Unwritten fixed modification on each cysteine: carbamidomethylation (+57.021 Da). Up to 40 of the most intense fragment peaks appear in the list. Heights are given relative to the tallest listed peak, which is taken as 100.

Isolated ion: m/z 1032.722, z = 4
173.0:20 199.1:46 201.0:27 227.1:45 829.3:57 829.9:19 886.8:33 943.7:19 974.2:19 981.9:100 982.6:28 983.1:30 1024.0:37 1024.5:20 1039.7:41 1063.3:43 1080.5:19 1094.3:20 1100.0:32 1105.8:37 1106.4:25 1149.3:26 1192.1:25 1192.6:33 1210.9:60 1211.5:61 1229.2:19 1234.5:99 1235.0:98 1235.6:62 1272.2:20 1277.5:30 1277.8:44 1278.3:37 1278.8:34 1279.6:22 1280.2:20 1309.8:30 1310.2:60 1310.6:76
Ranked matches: {"AEPEAGEEQAGDDRDSGGPVLQFDYEAVANRLFEMASR isolated at M+1": "very weak"}
Precursor neutral mass: 4126.859 Da (M+1 peak)
Matched peaks:
1024.0 → y17 2+
1080.5 → y18 2+
943.7 → y25 3+
981.9 → y26 3+
1063.3 → y29 3+
1210.9 → y33 3+
1234.5 → y34 3+
1277.5 → y35 3+
1309.8 → y36 3+
201.0 → b2
1106.4 → y9-NH3
173.0 → a2
886.8 → b18 2+ or y15 2+

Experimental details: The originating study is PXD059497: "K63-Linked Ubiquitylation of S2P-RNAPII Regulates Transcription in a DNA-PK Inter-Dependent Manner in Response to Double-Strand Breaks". The sample material stems from Homo sapiens. Sample details: strain: U2OS; material: cell lysate immunoprecipitate; treatment: untreated control; antibody: control IgG; extract: immunoprecipitation, on-bead digestion. Proteolysis was carried out with trypsin. Instrument: Orbitrap Fusion Lumos, HCD. MS2 resolution: low (0.5 m/z tolerance).